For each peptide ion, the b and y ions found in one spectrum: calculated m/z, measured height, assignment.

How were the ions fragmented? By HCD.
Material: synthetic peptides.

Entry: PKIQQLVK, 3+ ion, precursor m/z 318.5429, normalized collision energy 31
147.113 100 y1
180.136 1 y3 2+
226.155 35 b2
234.152 5 b4 2+
246.181 49 y2
298.182 3 b5 2+
339.239 15 b3
354.724 2 b6 2+
359.265 17 y3
364.737 1 y6 2+
428.784 9 y7 2+
467.298 18 b4
487.324 6 y4
595.356 10 b5
615.382 6 y5
708.440 3 b6
728.466 5 y6

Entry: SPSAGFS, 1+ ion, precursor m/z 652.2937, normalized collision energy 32
185.092 100 b2
253.118 23 y2
272.124 76 b3
343.161 57 b4
381.177 21 y4
400.183 100 b5
547.251 54 b6
565.262 36 y6

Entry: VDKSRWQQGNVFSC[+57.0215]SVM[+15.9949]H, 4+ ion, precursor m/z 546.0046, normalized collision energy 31
156.077 66 y1
215.103 6 b2
303.112 22 y2
325.125 9 y5 2+
368.641 5 y6 2+
400.535 4 b10 3+
402.181 8 y3
430.230 1 b4
442.175 3 y7 2+
450.738 2 b7 2+
489.213 28 y4
511.592 6 b13 3+
514.767 6 b8 2+
543.278 13 b9 2+
600.299 100 b10 2+
649.243 21 y5
649.834 70 b11 2+
656.305 5 y16 3+
723.368 7 b12 2+
736.275 48 y6
766.884 4 b13 2+
883.344 4 y7
900.469 4 b7
1028.527 2 b8
1085.549 2 b9
1199.592 4 b10

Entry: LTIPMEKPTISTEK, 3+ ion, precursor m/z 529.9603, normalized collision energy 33
147.113 7 y1
215.139 20 b2
276.155 3 y2
377.203 3 y3
388.213 1 y7 2+
452.261 3 y8 2+
464.235 8 y4
516.782 2 y9 2+
577.319 3 y5
582.302 11 y10 2+
630.829 100 y11 2+
678.367 4 y6
687.371 9 y12 2+
737.895 2 y13 2+
775.420 40 y7
903.515 10 y8
1032.557 13 y9
1163.598 7 y10
1260.650 4 y11

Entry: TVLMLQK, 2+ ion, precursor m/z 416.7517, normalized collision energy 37
147.113 45 y1
201.123 95 b2
275.171 81 y2
314.207 12 b3
388.255 100 y3
519.296 64 y4
632.380 64 y5
731.448 5 y6